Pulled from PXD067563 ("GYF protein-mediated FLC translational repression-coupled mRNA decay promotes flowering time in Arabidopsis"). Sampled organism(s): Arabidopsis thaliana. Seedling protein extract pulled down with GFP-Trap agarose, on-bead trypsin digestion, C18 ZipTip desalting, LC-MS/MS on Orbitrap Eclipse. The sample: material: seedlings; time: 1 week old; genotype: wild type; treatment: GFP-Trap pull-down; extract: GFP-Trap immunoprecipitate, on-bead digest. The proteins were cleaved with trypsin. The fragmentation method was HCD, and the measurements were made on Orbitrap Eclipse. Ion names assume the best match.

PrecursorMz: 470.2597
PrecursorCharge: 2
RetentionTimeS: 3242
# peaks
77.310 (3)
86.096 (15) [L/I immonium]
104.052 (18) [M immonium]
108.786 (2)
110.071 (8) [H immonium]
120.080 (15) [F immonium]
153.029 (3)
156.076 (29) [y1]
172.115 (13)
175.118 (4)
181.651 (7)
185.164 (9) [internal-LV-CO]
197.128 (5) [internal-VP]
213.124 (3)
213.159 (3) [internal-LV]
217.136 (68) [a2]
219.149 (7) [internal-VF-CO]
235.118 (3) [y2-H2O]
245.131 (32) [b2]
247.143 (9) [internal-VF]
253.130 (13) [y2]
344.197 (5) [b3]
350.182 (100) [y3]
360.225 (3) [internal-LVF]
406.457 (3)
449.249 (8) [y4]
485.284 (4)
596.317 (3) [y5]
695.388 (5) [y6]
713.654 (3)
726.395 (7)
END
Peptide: MLVFVPPH (confident, 99%)
Modifications: none | Theoretical neutral mass: 938.5048 Da | Share of listed intensity explained: 87% | Bond coverage: 6 of 7 | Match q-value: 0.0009 | Neutral mass: 938.505 Da | Specificity: one end was not made by the enzyme | Stretches of unproven order: M1-L2